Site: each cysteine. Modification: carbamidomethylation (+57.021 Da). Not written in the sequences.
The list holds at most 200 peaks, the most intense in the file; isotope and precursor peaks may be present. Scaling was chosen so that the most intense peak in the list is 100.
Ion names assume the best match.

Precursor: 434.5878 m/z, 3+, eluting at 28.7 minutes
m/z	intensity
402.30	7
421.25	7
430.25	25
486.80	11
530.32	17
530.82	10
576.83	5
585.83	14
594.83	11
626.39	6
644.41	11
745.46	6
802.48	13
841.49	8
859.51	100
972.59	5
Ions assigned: y5 644.41, y6 +T 745.46, y7 +G 802.48, y8 +G 859.51, y8++ 430.25, y9 +I 972.59, y9++ 486.80, y10++ +S 530.32, y11++ +E 594.83, y8-H2O 841.49, y8-H2O++ 421.25, y11-H2O++ 585.83, y10++ iso1 530.82
Best candidate: IESIGGTLEKVR
ID confidence: 0.99
Molecular formula: C56H100N16O19
Calculated monoisotopic mass: 1300.7351 Da
Share of listed intensity explained: 93%
Cleavages seen: 7 of 11
Measured neutral mass: 1300.742 Da

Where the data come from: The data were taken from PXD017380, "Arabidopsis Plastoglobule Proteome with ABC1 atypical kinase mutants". Organism(s): Arabidopsis thaliana. Sample conditions: strain: Col-0; time: 2.5 weeks growth; medium: soil, 16 hour photoperiod. Proteins were digested with trypsin. The mass spectrometer was Q Exactive.